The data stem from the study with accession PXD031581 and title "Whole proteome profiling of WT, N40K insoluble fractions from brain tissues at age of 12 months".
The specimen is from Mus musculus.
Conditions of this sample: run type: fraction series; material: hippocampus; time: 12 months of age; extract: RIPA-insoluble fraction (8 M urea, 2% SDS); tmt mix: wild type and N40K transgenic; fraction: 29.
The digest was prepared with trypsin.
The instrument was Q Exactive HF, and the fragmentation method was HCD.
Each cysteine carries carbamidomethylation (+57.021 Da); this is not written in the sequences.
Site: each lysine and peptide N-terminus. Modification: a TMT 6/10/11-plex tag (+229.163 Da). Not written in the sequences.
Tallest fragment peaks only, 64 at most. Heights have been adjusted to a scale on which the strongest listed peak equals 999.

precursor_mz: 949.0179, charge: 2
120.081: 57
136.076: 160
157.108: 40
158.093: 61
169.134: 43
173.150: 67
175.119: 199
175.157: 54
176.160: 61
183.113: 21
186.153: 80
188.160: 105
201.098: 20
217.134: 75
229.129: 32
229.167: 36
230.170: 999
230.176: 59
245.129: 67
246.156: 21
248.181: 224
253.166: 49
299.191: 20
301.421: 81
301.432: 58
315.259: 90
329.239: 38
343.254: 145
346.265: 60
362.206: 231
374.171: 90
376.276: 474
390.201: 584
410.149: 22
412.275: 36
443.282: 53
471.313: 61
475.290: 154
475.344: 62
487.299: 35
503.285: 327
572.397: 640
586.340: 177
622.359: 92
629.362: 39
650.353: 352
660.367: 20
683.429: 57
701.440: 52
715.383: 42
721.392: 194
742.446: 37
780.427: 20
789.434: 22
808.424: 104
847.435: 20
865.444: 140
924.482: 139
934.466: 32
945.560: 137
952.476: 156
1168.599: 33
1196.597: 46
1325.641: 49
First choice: CLFASGSPFEPVK
Confidence: high
Elemental formula: C82[13C]8H139N17[15N]2O23S | Monoisotopic mass: 1896.0221 Da | Precursor mass error: -0.5 ppm | Cleavages seen: 11 of 12 | Protein: NAD-dependent malic enzyme, mitochondrial (Me2, Q99KE1) | Protein's organism: Mus musculus | Observed mass: 1896.021 Da | Order not shown by the fragments: P8-F9
Peaks accounted for:
| m/z | ion |
|---|---|
| 376.276 | y1 |
| 475.344 | y2 |
| 572.397 | y3 |
| 701.440 | y4 |
| 945.560 | y6 |
| 390.201 | b1 |
| 503.285 | b2 |
| 650.353 | b3 |
| 721.392 | b4 |
| 808.424 | b5 |
| 865.444 | b6 |
| 952.476 | b7 |
| 1196.597 | b9 |
| 1325.641 | b10 |
| 683.429 | y4-H2O |
| 847.435 | b6-H2O |
| 934.466 | b7-H2O |
| 362.206 | a1 |
| 475.290 | a2 |
| 622.359 | a3 |
| 780.427 | a5 |
| 924.482 | a7 |
| 1168.599 | a9 |
| 217.134 | int(PF-CO) |
| 245.129 | int(PF) |
| 374.171 | int(PFE) |
| 120.081 | immonium F |
| 230.170 | intact tag |